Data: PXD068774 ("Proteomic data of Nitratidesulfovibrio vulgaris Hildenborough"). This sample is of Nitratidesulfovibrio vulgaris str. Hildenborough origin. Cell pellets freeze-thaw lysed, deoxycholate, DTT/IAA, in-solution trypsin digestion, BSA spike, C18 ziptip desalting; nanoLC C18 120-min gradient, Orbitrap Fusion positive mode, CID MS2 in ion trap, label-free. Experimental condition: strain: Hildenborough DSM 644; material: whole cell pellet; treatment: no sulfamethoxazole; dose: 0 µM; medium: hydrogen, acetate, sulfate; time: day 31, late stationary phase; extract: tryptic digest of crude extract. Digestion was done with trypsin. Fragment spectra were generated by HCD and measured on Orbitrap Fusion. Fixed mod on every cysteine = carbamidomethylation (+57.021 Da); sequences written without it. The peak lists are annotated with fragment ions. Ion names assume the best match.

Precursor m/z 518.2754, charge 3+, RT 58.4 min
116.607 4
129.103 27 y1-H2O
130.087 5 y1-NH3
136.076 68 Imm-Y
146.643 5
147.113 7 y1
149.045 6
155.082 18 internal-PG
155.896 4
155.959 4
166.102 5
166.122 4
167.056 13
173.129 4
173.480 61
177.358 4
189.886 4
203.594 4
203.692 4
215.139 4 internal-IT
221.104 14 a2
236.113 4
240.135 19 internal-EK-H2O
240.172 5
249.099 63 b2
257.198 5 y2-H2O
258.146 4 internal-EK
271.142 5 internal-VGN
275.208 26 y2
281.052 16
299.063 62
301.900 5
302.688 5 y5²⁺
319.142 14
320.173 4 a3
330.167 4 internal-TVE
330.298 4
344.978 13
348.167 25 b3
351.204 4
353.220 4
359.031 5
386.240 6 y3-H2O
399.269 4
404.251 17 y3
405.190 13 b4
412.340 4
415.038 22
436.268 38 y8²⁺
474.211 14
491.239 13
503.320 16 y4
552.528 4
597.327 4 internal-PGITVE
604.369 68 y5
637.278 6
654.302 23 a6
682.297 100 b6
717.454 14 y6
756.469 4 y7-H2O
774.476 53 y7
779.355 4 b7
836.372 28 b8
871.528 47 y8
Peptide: (-17.03)-QHVGNYPGITVEKK
Match probability: 99%
Mods: cyclisation to pyroglutamate on the N-terminus | Chemical formula: C70H109N19O21 | Monoisotopic mass: 1551.8045 Da | Mass error: -0.1 ppm | Source protein: Ferrous iron transport protein B (feoB, Q728N2)